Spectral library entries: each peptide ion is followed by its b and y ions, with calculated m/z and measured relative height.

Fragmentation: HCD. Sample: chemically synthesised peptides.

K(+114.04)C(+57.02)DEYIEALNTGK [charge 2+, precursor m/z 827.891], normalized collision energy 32
[147.1128, 17.0] y1;[204.1343, 52.0] y2;[305.1819, 74.0] y3;[403.1758, 31.0] b2;[419.2249, 100.0] y4;[518.2028, 28.0] b3;[526.7213, 5.0] b7++;[532.3090, 61.0] y5
[562.2399, 7.0] b8++;[603.3461, 86.0] y6;[647.2454, 22.0] b4;[732.3887, 89.0] y7;[810.3087, 44.0] b5;[845.4727, 71.0] y8;[923.3928, 29.0] b6;[1008.5360, 60.0] y9
[1052.4353, 18.0] b7;[1123.4724, 26.0] b8;[1137.5786, 31.0] y10;[1236.5565, 19.0] b9;[1252.6056, 77.0] y11;[1350.5995, 6.0] b10;[1412.6362, 53.0] y12

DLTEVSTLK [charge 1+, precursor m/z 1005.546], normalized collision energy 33
[147.1128, 18.0] y1;[229.1183, 34.0] b2;[260.1969, 21.0] y2;[330.1660, 59.0] b3;[361.2445, 42.0] y3;[448.2766, 100.0] y4;[459.2086, 75.0] b4;[547.3450, 41.0] y5
[558.2770, 58.0] b5;[645.3090, 11.0] b6;[676.3876, 15.0] y6;[746.3567, 6.0] b7;[777.4352, 14.0] y7;[859.4407, 2.0] b8;[890.5193, 10.0] y8

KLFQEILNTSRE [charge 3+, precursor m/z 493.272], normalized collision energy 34
[148.0604, 4.0] y1;[242.1863, 7.0] b2;[246.6243, 3.0] y4++;[259.1603, 4.0] b4++;[303.6457, 2.0] y5++;[304.1616, 4.0] y2;[323.6816, 9.0] b5++;[360.1878, 2.0] y6++
[389.2547, 7.0] b3;[391.1936, 29.0] y3;[492.2412, 44.0] y4;[517.3133, 11.0] b4;[606.2842, 100.0] y5;[646.3559, 54.0] b5;[719.3682, 37.0] y6;[759.4399, 32.0] b6
[832.4523, 2.0] y7;[872.5240, 4.0] b7

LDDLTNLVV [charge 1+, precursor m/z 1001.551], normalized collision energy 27
[344.1452, 14.0] b3;[457.2293, 7.0] b4;[558.2770, 20.0] b5;[672.3199, 50.0] b6;[785.4039, 100.0] b7;[884.4724, 46.0] b8

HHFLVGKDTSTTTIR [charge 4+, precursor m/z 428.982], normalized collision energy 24
[175.1190, 10.0] y1;[195.1290, 6.0] y3++;[211.6004, 3.0] b3++;[245.6528, 9.0] y4++;[268.1424, 16.0] b4++;[275.1251, 31.0] b2;[288.2030, 27.0] y2;[296.1767, 3.0] y5++
[317.6766, 8.0] b5++;[345.8505, 3.0] b9+++;[346.1874, 4.0] b6++;[374.8612, 2.0] b10+++;[389.2507, 100.0] y3;[408.5438, 2.0] b11+++;[422.1935, 43.0] b3;[467.7483, 5.0] b8++
[490.2984, 87.0] y4;[511.7775, 6.0] y9++;[518.2722, 11.0] b9++;[535.2776, 47.0] b4;[540.2882, 33.0] y10++;[561.7881, 21.0] b10++;[589.8224, 39.0] y11++;[591.3461, 22.0] y5
[612.3120, 12.0] b11++;[634.3460, 18.0] b5;[646.3644, 4.0] y12++;[662.8359, 2.0] b12++;[678.3781, 6.0] y6;[691.3674, 4.0] b6;[779.4258, 5.0] y7;[894.4527, 9.0] y8

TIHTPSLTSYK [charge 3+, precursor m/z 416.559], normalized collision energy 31
[147.1128, 34.0] y1;[199.1077, 1.0] y3++;[215.1390, 7.0] b2;[249.6316, 8.0] y4++;[310.1761, 42.0] y2;[319.1689, 5.0] b6++;[352.1979, 34.0] b3;[397.2082, 49.0] y3
[398.2160, 12.0] y7++;[453.2456, 38.0] b4;[498.2558, 100.0] y4;[517.2693, 2.0] y9++;[611.3399, 23.0] y5;[637.3304, 26.0] b6;[698.3719, 11.0] y6;[750.4145, 2.0] b7
[795.4247, 11.0] y7;[896.4724, 4.0] y8

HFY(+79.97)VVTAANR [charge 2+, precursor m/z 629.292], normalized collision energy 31
[175.1190, 39.0] y1;[285.1346, 67.0] b2;[360.1990, 19.0] y3;[431.2361, 9.0] y4;[528.1642, 34.0] b3;[532.2838, 30.0] y5;[560.7630, 27.0] y9++;[627.2327, 18.0] b4
[631.3522, 35.0] y6;[726.3011, 10.0] b5;[730.4206, 38.0] y7;[973.4503, 100.0] y8;[1120.5187, 76.0] y9

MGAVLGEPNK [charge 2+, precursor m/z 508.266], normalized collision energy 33
[147.1128, 9.0] y1;[189.0692, 47.0] b2;[260.1064, 74.0] b3;[261.1557, 7.0] y2;[329.1819, 2.0] y6++;[358.2085, 100.0] y3;[359.1747, 7.0] b4;[472.2588, 1.0] b5
[487.2511, 4.0] y4;[544.2725, 49.0] y5;[657.3566, 65.0] y6;[756.4250, 20.0] y7;[827.4622, 10.0] y8;[884.4836, 38.0] y9

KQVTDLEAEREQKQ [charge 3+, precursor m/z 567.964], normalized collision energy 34
[147.0764, 100.0] y1;[257.1608, 15.5] b2;[275.1714, 20.2] y2;[344.6905, 1.2] y5++;[356.2292, 13.1] b3;[403.2299, 4.8] y3;[444.7303, 8.3] y7++;[457.2769, 2.4] b4
[509.2516, 4.8] y8++;[532.2725, 1.2] y4;[565.7936, 15.5] y9++;[572.3038, 22.6] b5;[585.8093, 3.6] b10++;[623.3071, 10.7] y10++;[650.3306, 8.3] b11++;[673.8309, 29.8] y11++
[685.3879, 13.1] b6;[688.3737, 8.3] y5;[714.3599, 19.1] b12++;[723.3652, 38.1] y12++;[778.4073, 29.8] b13++;[787.3945, 19.1] y13++;[814.4305, 6.0] b7;[817.4163, 10.7] y6
[885.4677, 1.2] b8;[888.4534, 27.4] y7;[1017.4960, 20.2] y8;[1130.5801, 7.1] y9;[1245.6069, 9.5] y10;[1299.6539, 14.3] b11;[1346.6547, 14.3] y11;[1427.7125, 4.8] b12

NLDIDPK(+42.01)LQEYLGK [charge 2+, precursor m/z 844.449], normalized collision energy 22
[147.1128, 3.0] y1;[204.1343, 22.0] y2;[228.1343, 78.0] b2;[317.2183, 11.0] y3;[343.1612, 63.0] b3;[456.2453, 39.0] b4;[480.2816, 11.0] y4;[559.3162, 32.0] y9++
[571.2722, 54.0] b5;[609.3243, 11.0] y5;[616.8297, 10.0] y10++;[668.3250, 1.0] b6;[673.3718, 5.0] y11++;[730.8852, 15.0] y12++;[737.3828, 18.0] y6;[787.4272, 7.0] y13++
[838.4305, 6.0] b7;[850.4669, 11.0] y7;[951.5146, 8.0] b8;[1020.5724, 3.0] y8;[1079.5731, 4.0] b9;[1117.6252, 100.0] y9;[1208.6157, 4.0] b10;[1232.6521, 81.0] y10
[1345.7362, 23.0] y11;[1371.6791, 4.0] b11;[1460.7632, 33.0] y12;[1484.7632, 7.0] b12;[1541.7845, 1.0] b13

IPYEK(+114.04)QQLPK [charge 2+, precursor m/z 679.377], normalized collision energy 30
[147.1128, 3.0] y1;[211.1441, 5.0] b2;[244.1656, 34.0] y2;[357.2496, 4.0] y3;[374.2074, 2.0] b3;[485.3082, 2.0] y4;[501.2562, 1.0] b7++;[503.2500, 2.0] b4
[557.7982, 1.0] b8++;[574.3090, 7.0] y8++;[613.3668, 4.0] y5;[622.8353, 100.0] y9++;[745.3879, 1.0] b5;[855.5047, 7.0] y6;[873.4465, 2.0] b6;[984.5472, 11.0] y7
[1001.5051, 15.0] b7;[1114.5891, 11.0] b8;[1147.6106, 16.0] y8;[1244.6633, 6.0] y9

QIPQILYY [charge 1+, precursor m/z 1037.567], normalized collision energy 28
[339.2027, 100.0] b3;[345.1445, 11.0] y2;[467.2613, 11.0] b4;[571.3126, 11.0] y4;[580.3453, 24.0] b5;[693.4294, 24.0] b6;[796.4240, 99.0] y6;[856.4927, 20.0] b7

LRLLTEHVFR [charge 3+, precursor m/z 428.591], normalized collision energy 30
[175.1190, 19.0] y1;[270.1924, 8.0] b2;[279.6610, 62.0] y4++;[299.2078, 3.0] b5++;[322.1874, 54.0] y2;[344.1823, 3.0] y5++;[383.2765, 9.0] b3;[394.7061, 3.0] y6++
[421.2558, 100.0] y3;[432.2585, 32.0] b7++;[451.2481, 3.0] y7++;[481.7927, 3.0] b8++;[496.3606, 22.0] b4;[507.7902, 3.0] y8++;[558.3147, 45.0] y4;[585.8408, 1.0] y9++
[597.4083, 19.0] b5;[687.3573, 12.0] y5;[726.4509, 71.0] b6;[788.4050, 8.0] y6;[863.5098, 6.0] b7

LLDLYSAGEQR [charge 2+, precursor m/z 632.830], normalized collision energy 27
[175.1190, 3.0] y1;[227.1754, 34.0] b2;[303.1775, 10.0] y2;[342.2024, 92.0] b3;[405.6907, 3.0] y7++;[432.2201, 3.0] y3;[455.2864, 14.0] b4;[489.2416, 28.0] y4
[560.2787, 27.0] y5;[576.2882, 3.0] y10++;[618.3497, 7.0] b5;[647.3107, 100.0] y6;[705.3818, 2.0] b6;[810.3741, 97.0] y7;[923.4581, 27.0] y8;[1038.4851, 93.0] y9
[1151.5691, 7.0] y10